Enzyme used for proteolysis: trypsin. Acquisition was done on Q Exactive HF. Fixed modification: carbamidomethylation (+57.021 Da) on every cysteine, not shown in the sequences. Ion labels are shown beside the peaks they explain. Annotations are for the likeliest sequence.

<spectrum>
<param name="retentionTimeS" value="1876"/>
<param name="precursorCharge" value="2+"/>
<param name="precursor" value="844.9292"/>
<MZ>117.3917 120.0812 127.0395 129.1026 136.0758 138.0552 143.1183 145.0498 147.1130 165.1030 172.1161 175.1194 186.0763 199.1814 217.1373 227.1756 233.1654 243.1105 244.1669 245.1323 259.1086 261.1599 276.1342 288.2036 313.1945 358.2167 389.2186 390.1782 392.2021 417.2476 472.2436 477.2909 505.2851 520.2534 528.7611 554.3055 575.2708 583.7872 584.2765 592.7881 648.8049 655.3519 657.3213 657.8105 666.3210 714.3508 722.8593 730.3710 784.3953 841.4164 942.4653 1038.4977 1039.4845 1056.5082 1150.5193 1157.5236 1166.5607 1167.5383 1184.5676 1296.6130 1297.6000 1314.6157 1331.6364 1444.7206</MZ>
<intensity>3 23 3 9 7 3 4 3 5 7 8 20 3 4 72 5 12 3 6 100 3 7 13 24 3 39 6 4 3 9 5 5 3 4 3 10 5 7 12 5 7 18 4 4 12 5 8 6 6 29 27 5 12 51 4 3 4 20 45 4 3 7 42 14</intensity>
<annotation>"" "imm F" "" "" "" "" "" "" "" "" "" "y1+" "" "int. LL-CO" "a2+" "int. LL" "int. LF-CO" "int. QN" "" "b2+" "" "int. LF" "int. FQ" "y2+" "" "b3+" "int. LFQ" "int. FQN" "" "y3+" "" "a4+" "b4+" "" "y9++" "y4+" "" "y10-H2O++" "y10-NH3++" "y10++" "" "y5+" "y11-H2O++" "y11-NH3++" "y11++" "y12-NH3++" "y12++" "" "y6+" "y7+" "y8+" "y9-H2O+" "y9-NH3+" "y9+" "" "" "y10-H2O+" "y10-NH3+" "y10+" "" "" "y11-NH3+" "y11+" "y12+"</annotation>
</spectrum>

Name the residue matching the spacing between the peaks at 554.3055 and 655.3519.
The residue mass of threonine (T) is 101.0477, which matches the gap of 101.0464.

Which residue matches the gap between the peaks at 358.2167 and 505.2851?
The two peaks differ by 147.0684; this matches phenylalanine (F), residue mass 147.0684.

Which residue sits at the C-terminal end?
The residue is arginine (R).

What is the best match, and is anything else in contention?
MLLFQNTGETHEIR [99%]

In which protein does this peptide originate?
Vitellogenin A (VgA, A0A1L5LBJ0, Locusta migratoria), residues 183 to 196.

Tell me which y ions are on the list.
y1, y2, y3, y4, y5, y6, y7, y8, y9, y10, y11 and y12.